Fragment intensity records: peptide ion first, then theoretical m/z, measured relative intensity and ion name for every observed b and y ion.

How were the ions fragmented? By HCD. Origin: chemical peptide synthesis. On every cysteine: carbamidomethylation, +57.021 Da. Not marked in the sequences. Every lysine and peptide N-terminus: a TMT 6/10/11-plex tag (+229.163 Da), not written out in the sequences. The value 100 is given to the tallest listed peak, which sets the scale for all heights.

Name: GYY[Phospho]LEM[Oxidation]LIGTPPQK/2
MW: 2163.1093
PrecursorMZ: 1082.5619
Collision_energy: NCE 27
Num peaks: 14
287.192 5 b1
376.276 16 y1
450.255 3 b2
601.387 8 y3
693.285 3 b3
698.440 100 y4
799.488 7 y5
806.369 5 b4
856.509 27 y6
935.411 5 b5
969.593 8 y7
1195.531 5 b7
1308.615 8 b8
1466.684 5 b10

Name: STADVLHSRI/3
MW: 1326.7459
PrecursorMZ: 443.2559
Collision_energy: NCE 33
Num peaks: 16
256.651 37 y4^2+
288.203 2 y2
313.193 12 y5^2+
317.202 2 b1
362.727 5 y6^2+
375.235 28 y3
418.250 9 b2
477.266 3 b7^2+
489.287 13 b3
512.294 76 y4
604.314 100 b4
625.378 22 y5
703.382 35 b5
724.446 2 y6
816.466 8 b6
839.473 2 y7

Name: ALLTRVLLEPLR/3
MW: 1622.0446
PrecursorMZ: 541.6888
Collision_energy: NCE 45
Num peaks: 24
175.119 100 y1
193.132 1 y3^2+
288.203 3 y2
301.207 32 b1
385.256 66 y3
392.766 24 b5^2+
414.291 54 b2
442.300 11 b6^2+
498.842 28 b7^2+
514.298 11 y4
527.375 40 b3
548.846 1 y9^2+
555.384 22 b8^2+
605.388 3 y10^2+
619.905 29 b9^2+
627.382 22 y5
628.423 15 b4
661.930 3 y11^2+
668.432 5 b10^2+
724.974 2 b11^2+
740.466 23 y6
839.535 19 y7
996.677 2 b7
1238.803 2 b9

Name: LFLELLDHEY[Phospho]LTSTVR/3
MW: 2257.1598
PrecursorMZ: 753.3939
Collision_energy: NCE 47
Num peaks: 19
175.119 57 y1
274.187 10 y2
343.254 71 b1
375.235 8 y3
462.267 10 y4
490.323 80 b2
563.315 15 y5
603.407 56 b3
605.855 8 b8^2+
670.377 8 b9^2+
676.399 14 y6
732.449 100 b4
791.891 5 b10^2+
845.533 27 b5
919.428 11 y7
958.617 5 b6
1048.471 7 y8
1073.644 19 b7
1185.530 4 y9

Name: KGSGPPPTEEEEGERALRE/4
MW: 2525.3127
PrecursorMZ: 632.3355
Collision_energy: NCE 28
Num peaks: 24
148.060 10 y1
294.218 16 b1^2+
304.162 6 y2
322.696 45 y5^2+
322.728 7 b2^2+
366.244 22 b3^2+
394.755 47 b4^2+
415.728 100 y7^2+
443.282 22 b5^2+
480.249 93 y8^2+
488.283 8 y4
544.770 67 y9^2+
580.280 7 y15^3+
590.858 13 b8^2+
609.291 53 y10^2+
655.379 87 b9^2+
680.353 12 b15^3+
719.901 54 b10^2+
741.727 11 b17^3+
784.422 64 b11^2+
848.943 31 b12^2+
869.916 14 y15^2+
941.975 16 b14^2+
970.453 7 y18^2+

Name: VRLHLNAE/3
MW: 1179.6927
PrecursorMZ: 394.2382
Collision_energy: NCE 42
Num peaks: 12
148.060 35 y1
219.098 5 y2
243.174 29 b2^2+
299.716 8 b3^2+
329.239 8 b1
368.245 100 b4^2+
424.787 11 b5^2+
481.809 17 b6^2+
485.340 7 b2
517.327 1 b7^2+
598.424 13 b3
735.483 10 b4

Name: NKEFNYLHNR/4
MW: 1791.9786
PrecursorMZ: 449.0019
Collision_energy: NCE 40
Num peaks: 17
175.119 34 y1
213.614 20 y3^2+
270.156 2 y4^2+
289.162 29 y2
344.213 9 b1
351.239 36 b2^2+
415.760 100 b3^2+
426.221 76 y3
489.295 45 b4^2+
539.305 25 y4
546.316 89 b5^2+
627.848 5 b6^2+
702.368 7 y5
816.411 3 y6
830.514 3 b3
977.582 1 b4
1091.625 3 b5

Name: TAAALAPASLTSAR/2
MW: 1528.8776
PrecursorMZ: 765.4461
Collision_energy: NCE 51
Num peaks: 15
175.119 50 y1
246.156 9 y2
331.218 57 b1
333.188 8 y3
402.255 65 b2
434.236 7 y4
473.292 95 b3
544.329 100 b4
547.320 3 y5
634.352 2 y6
657.413 43 b5
705.389 2 y7
728.450 23 b6
802.442 4 y8
873.479 2 y9

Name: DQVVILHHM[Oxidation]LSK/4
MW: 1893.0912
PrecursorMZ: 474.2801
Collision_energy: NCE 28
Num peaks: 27
333.187 1 y6^3+
345.197 4 b1
362.217 7 y4^2+
370.881 2 y7^3+
376.276 16 y1
408.576 6 y8^3+
430.747 20 y5^2+
440.243 6 b9^3+
441.599 8 y9^3+
463.308 18 y2
473.256 79 b2
474.622 47 y10^3+
477.938 2 b10^3+
499.276 43 y6^2+
517.813 2 b7^2+
555.818 40 y7^2+
572.324 76 b3
576.392 10 y3
586.343 5 b8^2+
612.360 100 y8^2+
659.861 3 b9^2+
661.894 41 y9^2+
671.393 25 b4
723.427 6 y4
784.477 4 b5
860.486 6 y5
897.561 1 b6

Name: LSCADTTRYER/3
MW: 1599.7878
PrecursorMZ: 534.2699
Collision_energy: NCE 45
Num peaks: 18
175.119 100 y1
304.162 10 y2
312.167 3 y4^2+
343.254 31 b1
362.690 5 y5^2+
413.214 27 y6^2+
430.286 40 b2
467.225 27 y3
506.246 3 y8^2+
586.262 2 y9^2+
590.317 30 b3
623.326 6 y4
629.778 7 y10^2+
661.354 10 b4
713.845 2 b10^2+
776.381 24 b5
825.421 5 y6
877.429 3 b6

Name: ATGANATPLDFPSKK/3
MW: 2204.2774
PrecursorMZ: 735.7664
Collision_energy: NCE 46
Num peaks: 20
301.207 39 b1
367.270 1 y2^2+
376.276 27 y1
402.255 23 b2
410.786 2 y3^2+
459.276 45 b3
530.314 59 b4
532.847 12 y5^2+
590.361 1 y6^2+
644.357 100 b5
695.429 2 y8^2+
715.394 40 b6
733.534 6 y2
816.441 16 b7
820.566 7 y3
917.618 19 y4
1064.687 6 y5
1141.605 3 b10
1179.714 2 y6
1389.851 2 y8